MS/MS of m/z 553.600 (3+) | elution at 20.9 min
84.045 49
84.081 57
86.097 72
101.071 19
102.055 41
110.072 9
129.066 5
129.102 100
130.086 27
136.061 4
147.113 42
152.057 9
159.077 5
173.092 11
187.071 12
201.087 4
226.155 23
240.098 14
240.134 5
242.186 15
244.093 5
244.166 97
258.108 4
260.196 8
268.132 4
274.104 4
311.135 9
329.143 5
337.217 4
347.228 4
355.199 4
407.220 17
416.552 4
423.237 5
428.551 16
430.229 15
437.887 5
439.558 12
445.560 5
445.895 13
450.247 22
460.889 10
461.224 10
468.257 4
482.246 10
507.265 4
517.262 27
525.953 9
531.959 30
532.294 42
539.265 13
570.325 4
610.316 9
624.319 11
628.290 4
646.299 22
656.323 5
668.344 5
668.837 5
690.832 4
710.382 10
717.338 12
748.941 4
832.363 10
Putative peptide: IKEQAEQDAESGEPK (0.99)
Modifications: none; Chemical formula: C68H111N19O29; Monoisotopic mass: 1657.7795 Da; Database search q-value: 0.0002; Protein match: Uncharacterized protein (PANT1444_LOCUS14244, A0A7S0EXL1); Protein positions: 54-68; Protein's organism: Phaeocystis antarctica; Observed mass: 1657.778 Da
Assignments:
  84.045 E-H2O immonium
  84.081 K-NH3 immonium
  86.097 L/I immonium
  101.071 Q immonium
  102.055 E immonium
  129.102 y1-H2O
  130.086 y1-NH3
  147.113 y1
  226.155 y2-H2O
  242.186 b2
  244.166 y2
  274.104 int ESG
  311.135 int EQA-H2O
  329.143 int EQA
  355.199 y3-H2O
  430.229 y4
  517.262 y5
  570.325 b5
  628.290 y6-H2O
  646.299 y6
  717.338 y7
  832.363 y8

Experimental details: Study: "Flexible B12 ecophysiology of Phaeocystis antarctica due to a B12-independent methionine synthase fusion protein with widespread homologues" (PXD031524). Species sampled: Phaeocystis antarctica. The proteins were cleaved with trypsin. The measurements were made on Q Exactive.